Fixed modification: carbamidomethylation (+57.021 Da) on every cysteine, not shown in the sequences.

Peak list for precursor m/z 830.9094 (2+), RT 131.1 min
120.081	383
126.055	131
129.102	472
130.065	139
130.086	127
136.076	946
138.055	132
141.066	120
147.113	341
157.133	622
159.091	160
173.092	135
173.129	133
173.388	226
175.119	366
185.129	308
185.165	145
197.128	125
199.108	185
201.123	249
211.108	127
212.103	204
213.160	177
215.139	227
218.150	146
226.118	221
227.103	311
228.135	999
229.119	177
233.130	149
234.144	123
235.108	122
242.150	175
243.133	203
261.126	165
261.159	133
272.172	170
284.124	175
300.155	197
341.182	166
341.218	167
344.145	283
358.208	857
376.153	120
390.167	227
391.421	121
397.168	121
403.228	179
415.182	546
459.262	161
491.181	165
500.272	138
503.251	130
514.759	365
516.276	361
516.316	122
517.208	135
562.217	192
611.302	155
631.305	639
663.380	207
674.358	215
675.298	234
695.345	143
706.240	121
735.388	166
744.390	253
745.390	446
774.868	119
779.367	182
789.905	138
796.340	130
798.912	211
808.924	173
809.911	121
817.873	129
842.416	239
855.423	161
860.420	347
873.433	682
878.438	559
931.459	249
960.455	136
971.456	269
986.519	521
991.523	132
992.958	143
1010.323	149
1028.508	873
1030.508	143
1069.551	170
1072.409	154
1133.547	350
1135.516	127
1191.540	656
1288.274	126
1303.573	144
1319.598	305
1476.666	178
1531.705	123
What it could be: {"ALDDLM[Oxidation]IELDGTPNK": "99%"}
Modified residues: oxidation on M6; Formula: C70H117N17O27S; Monoisotopic mass: 1659.8026 Da; Precursor mass error: +1.0 ppm; Cleavages seen: 13 of 14
Identified fragments: y1-H2O 129.102, y1-NH3 130.086, y1 147.113, a2 157.133, b2 185.129, y2 261.159, b3 300.155, y3-NH3 341.182, internal-LDD 344.145, y3 358.208, internal-DLM[Oxidation] 376.153, internal-M[Oxidation]IE 390.167, b4-H2O 397.168, b4 415.182, y4 459.262, internal-DDLM[Oxidation] 491.181, internal-LM[Oxidation]IE 503.251, y5 516.276, b6-CH4SO 611.302, y6 631.305, b6 675.298, y7 744.390, p-CH4SO 2+ 798.912, y8-H2O 855.423, y8 873.433, y9 986.519, b9 1030.508, y10-CH4SO 1069.551, y10 1133.547, y13 1476.666

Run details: Recorded for this sample: organism: human gut microbiota; material: fecal microbes (stool). Proteolysis: trypsin. Instrument used: Orbitrap Fusion. Fragmentation used: HCD.